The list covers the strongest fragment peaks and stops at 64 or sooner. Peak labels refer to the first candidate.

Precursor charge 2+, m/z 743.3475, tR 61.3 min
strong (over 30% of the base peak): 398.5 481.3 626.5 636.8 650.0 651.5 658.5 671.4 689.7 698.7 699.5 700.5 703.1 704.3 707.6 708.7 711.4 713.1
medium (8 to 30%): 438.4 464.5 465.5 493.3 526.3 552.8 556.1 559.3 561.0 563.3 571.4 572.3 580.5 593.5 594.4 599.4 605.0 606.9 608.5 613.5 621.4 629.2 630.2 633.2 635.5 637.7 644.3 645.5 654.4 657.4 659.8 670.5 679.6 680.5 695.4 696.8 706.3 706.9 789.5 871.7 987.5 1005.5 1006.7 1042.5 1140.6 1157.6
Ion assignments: y(3) 481.3, b(6) 559.3, y(4) 580.5, y(5) 651.5, y(11)++ 658.5, b(7) 706.3, b(10)-H2O 987.5, b(10) 1005.5, y(8) 1042.5, y(9)-NH3 or a(11) 1140.6, y(9) 1157.6
First choice: GISADDM(ox)EAVYK(carb)K 80%; or GISADDM(ox)EAVYKK(carb) 10%
Measured neutral mass: 1484.680 Da

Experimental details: Organisms in this study: Triticum aestivum and [Pennisetum] glaucum subsp. monodii. Sample details: extract: total protein, SDS-PAGE pre-fractionated, in-gel tryptic digest. The peptides result from digestion with trypsin. Setup: LTQ Orbitrap Elite, CID. Fragment masses are of low resolution, good to about 0.5 m/z.